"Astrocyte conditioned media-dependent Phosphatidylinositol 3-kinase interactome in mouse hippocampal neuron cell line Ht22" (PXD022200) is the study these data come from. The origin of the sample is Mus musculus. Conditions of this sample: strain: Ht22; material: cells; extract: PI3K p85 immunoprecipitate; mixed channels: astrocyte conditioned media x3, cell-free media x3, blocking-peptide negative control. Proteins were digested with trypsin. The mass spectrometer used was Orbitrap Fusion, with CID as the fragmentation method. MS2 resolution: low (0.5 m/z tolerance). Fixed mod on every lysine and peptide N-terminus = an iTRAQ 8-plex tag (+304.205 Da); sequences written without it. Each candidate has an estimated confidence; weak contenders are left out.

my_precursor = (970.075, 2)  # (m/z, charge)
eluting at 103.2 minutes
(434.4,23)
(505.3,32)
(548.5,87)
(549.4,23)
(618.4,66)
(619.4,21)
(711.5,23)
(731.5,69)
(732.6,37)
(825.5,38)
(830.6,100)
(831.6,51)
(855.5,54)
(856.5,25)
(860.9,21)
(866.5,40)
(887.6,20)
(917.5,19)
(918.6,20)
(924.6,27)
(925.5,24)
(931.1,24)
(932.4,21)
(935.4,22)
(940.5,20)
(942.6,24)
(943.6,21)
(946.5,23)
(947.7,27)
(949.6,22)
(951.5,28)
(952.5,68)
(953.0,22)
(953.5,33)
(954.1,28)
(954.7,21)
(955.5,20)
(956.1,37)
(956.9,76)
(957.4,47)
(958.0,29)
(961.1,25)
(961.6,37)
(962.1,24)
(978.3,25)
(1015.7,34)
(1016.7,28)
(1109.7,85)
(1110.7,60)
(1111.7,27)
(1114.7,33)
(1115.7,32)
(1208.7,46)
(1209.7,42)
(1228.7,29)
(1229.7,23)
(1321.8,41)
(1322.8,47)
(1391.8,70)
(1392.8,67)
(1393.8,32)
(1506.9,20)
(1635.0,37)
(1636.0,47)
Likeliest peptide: EAIIVGQVNYPK [0.99]
Elemental formula: C75[13C]14H147N21[15N]2O24
Share of listed intensity explained: 50%
Backbone bonds with an ion: 10 of 11
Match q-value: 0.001
Species: Mus musculus
Order not fixed by the main ion series: P11-K12
Peaks accounted for:
434.4,b1
505.3,b2
548.5,y2
549.4,y2 isotope
618.4,b3
619.4,b3 isotope
711.5,y3
731.5,b4
732.6,b4 isotope
825.5,y4
830.6,b5
831.6,b5 isotope
887.6,b6
924.6,y5
961.1,prec-H2O 2+
1015.7,b7
1109.7,y7
1110.7,y7 isotope
1114.7,b8
1208.7,y8
1209.7,y8 isotope
1228.7,b9
1229.7,b9 isotope
1321.8,y9
1391.8,b10
1392.8,b10 isotope